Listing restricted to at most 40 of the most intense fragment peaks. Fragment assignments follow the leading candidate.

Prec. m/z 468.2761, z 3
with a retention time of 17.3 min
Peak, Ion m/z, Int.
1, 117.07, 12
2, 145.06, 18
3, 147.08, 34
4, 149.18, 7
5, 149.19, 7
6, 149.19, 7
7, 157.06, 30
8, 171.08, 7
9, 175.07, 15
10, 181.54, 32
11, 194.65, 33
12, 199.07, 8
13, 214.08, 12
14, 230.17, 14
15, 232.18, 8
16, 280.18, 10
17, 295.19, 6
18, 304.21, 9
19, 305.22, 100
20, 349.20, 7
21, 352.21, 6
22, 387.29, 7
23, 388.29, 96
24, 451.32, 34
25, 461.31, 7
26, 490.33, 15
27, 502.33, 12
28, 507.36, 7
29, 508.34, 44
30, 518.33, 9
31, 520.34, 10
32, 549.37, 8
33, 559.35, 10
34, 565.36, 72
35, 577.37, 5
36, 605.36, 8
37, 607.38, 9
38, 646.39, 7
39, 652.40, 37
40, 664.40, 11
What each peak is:
m/z 451.32: y1
m/z 508.34: y2
m/z 565.36: y3
m/z 652.40: y4
m/z 175.07: b2
m/z 607.38: b3
m/z 664.40: b4
m/z 490.33: y2-H2O
m/z 157.06: b2-H2O
m/z 295.19: b3-H2O++
m/z 646.39: b4-H2O
m/z 147.08: a2
m/z 559.35: SK(+304.21)G-H2O internal
m/z 577.37: SK(+304.21)G internal
m/z 305.22: tag ion
Suggested sequence: SSK(+304.21)GSSGGK(+304.21) (0.99)
Mods: a TMTpro tag on K3 and a TMTpro tag on K9
Molecular formula: C46[13C]14H105N13[15N]4O20
Calculated monoisotopic mass: 1401.8073 Da
Share of listed intensity explained: 55%
Cleavages seen: 7 of 8
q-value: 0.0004
Protein: Dynactin subunit 2 (Dctn2, Q99KJ8)
Taxon: Mus musculus
Observed mass: 1401.806 Da
Residues whose order the peaks leave open: none

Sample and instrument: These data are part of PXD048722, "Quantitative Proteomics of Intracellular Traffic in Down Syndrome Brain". The biological source of the sample is Mus musculus. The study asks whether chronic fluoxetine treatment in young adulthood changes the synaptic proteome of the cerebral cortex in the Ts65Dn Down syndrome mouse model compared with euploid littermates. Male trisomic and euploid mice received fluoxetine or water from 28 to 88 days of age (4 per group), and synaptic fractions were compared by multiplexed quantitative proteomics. Cortex synaptic (Triton-insoluble) fraction; urea/thiourea extraction, barocycler trypsin digestion, TMTpro 16plex labelling, high-pH reversed-phase fractionation with concatenation; nanoLC C18 on Orbitrap Eclipse with FAIMS (CV -45/-60/-75), HCD MS2. Protease for the digest: trypsin.